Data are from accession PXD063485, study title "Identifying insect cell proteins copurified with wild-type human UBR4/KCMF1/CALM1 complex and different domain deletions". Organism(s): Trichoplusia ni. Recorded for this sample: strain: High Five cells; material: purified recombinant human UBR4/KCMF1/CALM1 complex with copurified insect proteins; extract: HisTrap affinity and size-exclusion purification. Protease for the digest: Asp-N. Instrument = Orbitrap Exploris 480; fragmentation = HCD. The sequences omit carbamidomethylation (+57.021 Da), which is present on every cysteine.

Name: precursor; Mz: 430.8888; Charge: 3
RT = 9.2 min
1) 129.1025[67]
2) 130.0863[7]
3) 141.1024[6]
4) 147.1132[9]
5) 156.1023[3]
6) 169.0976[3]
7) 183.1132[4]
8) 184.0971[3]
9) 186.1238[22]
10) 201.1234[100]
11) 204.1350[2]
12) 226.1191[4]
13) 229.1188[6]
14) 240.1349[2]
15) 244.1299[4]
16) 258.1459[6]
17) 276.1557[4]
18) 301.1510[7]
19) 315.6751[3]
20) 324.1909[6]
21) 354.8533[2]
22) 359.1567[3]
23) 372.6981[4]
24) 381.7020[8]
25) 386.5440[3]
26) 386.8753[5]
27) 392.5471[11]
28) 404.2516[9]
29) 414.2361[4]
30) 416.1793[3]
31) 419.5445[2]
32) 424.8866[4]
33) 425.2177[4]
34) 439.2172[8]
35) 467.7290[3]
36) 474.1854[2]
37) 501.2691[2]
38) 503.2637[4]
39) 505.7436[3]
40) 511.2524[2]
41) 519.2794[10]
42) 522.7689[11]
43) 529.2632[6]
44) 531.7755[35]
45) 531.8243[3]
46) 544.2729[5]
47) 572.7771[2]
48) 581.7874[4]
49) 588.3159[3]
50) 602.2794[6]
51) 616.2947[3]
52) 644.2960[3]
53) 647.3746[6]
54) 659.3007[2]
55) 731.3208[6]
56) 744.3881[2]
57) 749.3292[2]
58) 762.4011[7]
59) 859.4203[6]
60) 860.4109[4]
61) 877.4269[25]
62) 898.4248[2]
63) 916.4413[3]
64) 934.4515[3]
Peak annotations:
y1-18 129.1025
y1-17 130.0863
y1 147.1132
internal GK 186.1238
a2 201.1234
b2 229.1188
internal KN[+0.9840] 244.1299
a3 258.1459
y2 276.1557
internal GKN[+0.9840] 301.1510
y5-17^2 315.6751
y5^2 324.1909
y9^3 354.8533
internal KN[+0.9840]D 359.1567
y6-18^2 372.6981
y6^2 381.7020
y10^3 392.5471
y3 404.2516
b4 414.2361
internal GKN[+0.9840]D 416.1793
precursor-18^3 424.8866
precursor-17^3 425.2177
y7^2 439.2172
internal N[+0.9840]DKD 474.1854
y4-18 501.2691
y8^2 503.2637
b5-18 511.2524
y4 519.2794
y9-18^2 522.7689
b5 529.2632
y9^2 531.7755
b10^2 572.7771
y10^2 588.3159
a6 616.2947
b6 644.2960
y5 647.3746
y6-18 744.3881
y6 762.4011
y7-18 859.4203
y7 877.4269
ID: DLGKN[+0.9840]DKDKEK (confidence 0.99)
Formula: C53H91N15O22 | Calculated monoisotopic mass: 1289.6463 Da | Mass error: -1.3 ppm | Share of listed intensity explained: 84% | Bonds covered: 10 of 10 | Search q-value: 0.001 | Precursor neutral mass: 1289.645 Da